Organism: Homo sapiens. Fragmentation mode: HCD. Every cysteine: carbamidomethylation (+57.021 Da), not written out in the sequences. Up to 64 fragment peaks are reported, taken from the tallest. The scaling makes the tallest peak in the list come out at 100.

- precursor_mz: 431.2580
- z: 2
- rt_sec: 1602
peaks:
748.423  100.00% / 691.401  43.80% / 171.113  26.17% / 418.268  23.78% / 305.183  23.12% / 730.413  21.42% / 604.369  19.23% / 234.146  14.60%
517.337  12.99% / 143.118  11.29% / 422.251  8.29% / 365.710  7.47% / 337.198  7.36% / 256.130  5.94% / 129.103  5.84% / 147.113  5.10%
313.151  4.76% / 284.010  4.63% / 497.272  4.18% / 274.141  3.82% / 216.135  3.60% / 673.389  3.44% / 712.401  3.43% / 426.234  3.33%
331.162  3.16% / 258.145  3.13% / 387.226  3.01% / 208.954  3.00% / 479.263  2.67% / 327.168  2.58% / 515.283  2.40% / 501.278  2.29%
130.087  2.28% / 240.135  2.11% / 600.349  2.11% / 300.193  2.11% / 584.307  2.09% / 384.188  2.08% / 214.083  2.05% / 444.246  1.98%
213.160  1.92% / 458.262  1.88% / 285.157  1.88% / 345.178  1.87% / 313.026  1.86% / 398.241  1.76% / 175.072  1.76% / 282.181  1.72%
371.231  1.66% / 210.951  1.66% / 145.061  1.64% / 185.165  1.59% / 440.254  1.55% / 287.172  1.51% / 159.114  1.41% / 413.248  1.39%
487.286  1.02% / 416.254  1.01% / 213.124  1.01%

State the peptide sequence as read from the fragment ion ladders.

From precursor m/z 431.2580 and charge 2+, the neutral mass comes to 860.501 Da.

The y ions, taken from the C-terminus, build up from water plus a proton (19.018):
y1 147.113: +128.095 = K
y2 234.146: +87.033 = S
y3 305.183: +71.037 = A
y4 418.268: +113.085 = L/I
y5 517.337: +99.069 = V
y6 604.369: +87.032 = S
y7 691.401: +87.032 = S
y8 748.423: +57.022 = G
From the last y ion up to MH+: 113.09 = L/I

b series from the N-terminal end, starting value H+ (1.007):
b2 171.113: +170.106 = possibly A + V, or G + L/I (order not shown)
b3 258.145: +87.032 = S
b4 345.178: +87.033 = S
b5 444.246: +99.068 = V

Assigned peptide LGSSVLASK, theoretical mass 860.497 Da. Note that the steps do not separate L from I.

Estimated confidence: 99%
Labelled peaks: 129.103 -> y1-H2O | 130.087 -> y1-NH3 | 143.118 -> a2 | 145.061 -> int GS | 147.113 -> y1 | 171.113 -> b2 | 175.072 -> int SS | 185.165 -> int VL-CO | 213.160 -> int VL | 216.135 -> y2-H2O | 234.146 -> y2 | 240.135 -> b3-H2O | 256.130 -> int SSV-H2O | 258.145 -> b3 | 274.141 -> int SSV | 282.181 -> int SVL-H2O | 287.172 -> y3-H2O | 300.193 -> int SVL | 305.183 -> y3 | 327.168 -> b4-H2O | 331.162 -> int GSSV | 337.198 -> y7-H2O 2+ | 345.178 -> b4 | 365.710 -> y8-H2O 2+ | 371.231 -> int SVLA | 387.226 -> int SSVL | 416.254 -> a5 | 418.268 -> y4 | 422.251 -> p-H2O 2+ | 426.234 -> b5-H2O | 444.246 -> b5 | 517.337 -> y5 | 604.369 -> y6 | 673.389 -> y7-H2O | 691.401 -> y7 | 730.413 -> y8-H2O | 748.423 -> y8